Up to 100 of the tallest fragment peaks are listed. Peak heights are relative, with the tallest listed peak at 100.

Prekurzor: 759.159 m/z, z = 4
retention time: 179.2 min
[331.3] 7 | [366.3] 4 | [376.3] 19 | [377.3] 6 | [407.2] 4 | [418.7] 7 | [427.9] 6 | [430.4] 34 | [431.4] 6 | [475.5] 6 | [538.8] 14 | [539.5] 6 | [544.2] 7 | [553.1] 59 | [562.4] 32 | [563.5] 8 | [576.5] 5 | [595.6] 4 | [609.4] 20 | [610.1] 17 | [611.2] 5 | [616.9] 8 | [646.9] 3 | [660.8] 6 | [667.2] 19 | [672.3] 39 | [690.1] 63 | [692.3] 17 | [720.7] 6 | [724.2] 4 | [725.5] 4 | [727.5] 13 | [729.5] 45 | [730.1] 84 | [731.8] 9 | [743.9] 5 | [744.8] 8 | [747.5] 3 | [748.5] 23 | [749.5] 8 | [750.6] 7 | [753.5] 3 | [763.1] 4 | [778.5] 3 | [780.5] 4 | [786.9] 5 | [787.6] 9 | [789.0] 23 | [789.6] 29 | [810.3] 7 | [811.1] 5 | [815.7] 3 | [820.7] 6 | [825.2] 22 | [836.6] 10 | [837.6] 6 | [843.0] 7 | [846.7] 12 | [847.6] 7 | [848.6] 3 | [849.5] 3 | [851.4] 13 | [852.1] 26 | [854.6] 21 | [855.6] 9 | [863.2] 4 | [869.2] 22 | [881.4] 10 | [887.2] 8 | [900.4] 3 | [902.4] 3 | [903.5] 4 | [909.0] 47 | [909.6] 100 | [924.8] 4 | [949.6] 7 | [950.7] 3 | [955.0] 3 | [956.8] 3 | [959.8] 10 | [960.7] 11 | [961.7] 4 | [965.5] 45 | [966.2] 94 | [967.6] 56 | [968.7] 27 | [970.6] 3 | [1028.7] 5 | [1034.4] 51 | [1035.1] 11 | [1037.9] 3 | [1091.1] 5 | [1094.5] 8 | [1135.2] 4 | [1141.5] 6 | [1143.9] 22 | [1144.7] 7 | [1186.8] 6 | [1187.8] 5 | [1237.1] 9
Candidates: {"[+229.1629]-TVPPETLHIDEDDRPELVWWK[+229.1629]": "firm"}
Modifications: a TMT 6/10/11-plex tag on the N-terminus and a TMT 6/10/11-plex tag on K21 | Monoisotopic mass: 3032.6013 Da | Share of listed intensity explained: 56% | Bond coverage: 16 of 20 | Protein: Importin-8 (IPO8, O15397) | Stretches of unproven order: P3-E5, P15-E16, L17-V18
Peak identities:
690.1,y(14)(3+)
553.1,b(8)(2+)
967.6,b(7)
1034.4,y(14)(2+)
909.0,y(12)(2+)
729.5,y(9)(2+)
965.5,y(13)(2+)
430.4,b(2)
562.4,y(2)
968.7,b(7)+i
748.5,y(3)
789.0,b(12)(2+)
869.2,y(19)(3+)
1143.9,b(18)(2+)
825.2,b(19)(3+)
854.6,b(6)
609.4,b(9)(2+)
667.2,b(10)(2+)
376.3,y(1)
692.3,b(16)(3+)
727.5,y(15)(3+)
851.4,y(11)(2+)
846.7,b(13)(2+)
960.7,y(5)
836.6,b(6)-18 or y(18)(3+)
1237.1,b(19)(2+)
855.6,b(6)+i
731.8,b(11)(2+)
563.5,y(2)+i
616.9,b(14)(3+)
887.2,b(20)(3+)
749.5,y(3)+i
949.6,b(7)-18
331.3,b(1)
431.4,b(2)+i
1186.8,y(7)
377.3,y(1)+i
786.9,y(10)(2+)
1187.8,y(7)+i
961.7,y(5)+i
950.7,b(7)-18+i
753.5,b(5)

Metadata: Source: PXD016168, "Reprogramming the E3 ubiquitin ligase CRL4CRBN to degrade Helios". Sample source (organism): Homo sapiens. Conditions of this sample: run type: fraction series; strain: Jurkat; material: cells; health: T-cell acute lymphoblastic leukemia cell line; time: 4 hours; tmt channels: vehicle (DMSO) x3, ALV1 1 µM, ALV2 1 µM; fraction: 20. The peptides result from digestion with trypsin. Fragment spectra were generated by CID and measured on Orbitrap Fusion Lumos. Fragment m/z values are accurate only to about 0.5.